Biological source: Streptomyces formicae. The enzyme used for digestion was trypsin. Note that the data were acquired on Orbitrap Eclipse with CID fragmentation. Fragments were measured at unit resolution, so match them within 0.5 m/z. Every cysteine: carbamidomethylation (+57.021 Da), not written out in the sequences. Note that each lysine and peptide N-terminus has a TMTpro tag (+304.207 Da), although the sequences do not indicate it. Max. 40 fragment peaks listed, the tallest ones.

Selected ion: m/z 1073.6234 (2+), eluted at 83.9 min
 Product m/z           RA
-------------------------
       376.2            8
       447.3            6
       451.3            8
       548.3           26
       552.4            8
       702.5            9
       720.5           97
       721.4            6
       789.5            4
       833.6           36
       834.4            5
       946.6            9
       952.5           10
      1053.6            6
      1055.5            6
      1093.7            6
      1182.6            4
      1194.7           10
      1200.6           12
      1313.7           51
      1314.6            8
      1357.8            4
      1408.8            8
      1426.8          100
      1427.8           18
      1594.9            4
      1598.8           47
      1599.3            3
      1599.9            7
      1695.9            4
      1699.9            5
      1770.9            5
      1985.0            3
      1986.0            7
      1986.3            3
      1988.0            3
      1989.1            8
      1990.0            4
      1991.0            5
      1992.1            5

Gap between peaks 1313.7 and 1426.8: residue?
A residue mass of 113.1, that of leucine or isoleucine (L/I), matches the observed gap of 113.1.

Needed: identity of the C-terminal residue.
K = lysine.

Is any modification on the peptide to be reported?
No modification to report.

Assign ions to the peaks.
376.2 (b(1)) | 447.3 (b(2)) | 451.3 (y(1)) | 548.3 (b(3)) | 552.4 (y(2)) | 702.5 (b(5)) | 720.5 (y(4)) | 721.4 (y(4) M+1) | 789.5 (b(6)) | 833.6 (y(5)) | 946.6 (y(6)) | 952.5 (b(7)) | 1053.6 (b(8)) | 1093.7 (y(7)) | 1182.6 (b(9)-H2O) | 1194.7 (y(8)) | 1200.6 (b(9)) | 1313.7 (b(10)) | 1314.6 (b(10) M+1) | 1357.8 (y(9)) | 1408.8 (b(11)-H2O) | 1426.8 (b(11)) | 1427.8 (b(11) M+1) | 1594.9 (b(13)) | 1598.8 (y(12)) | 1695.9 (b(14)) | 1699.9 (y(13)) | 1770.9 (y(14))

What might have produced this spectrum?
AATPGSYTFILPATK
Reliability: very high
Close rivals: nothing close

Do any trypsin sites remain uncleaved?
No site was missed.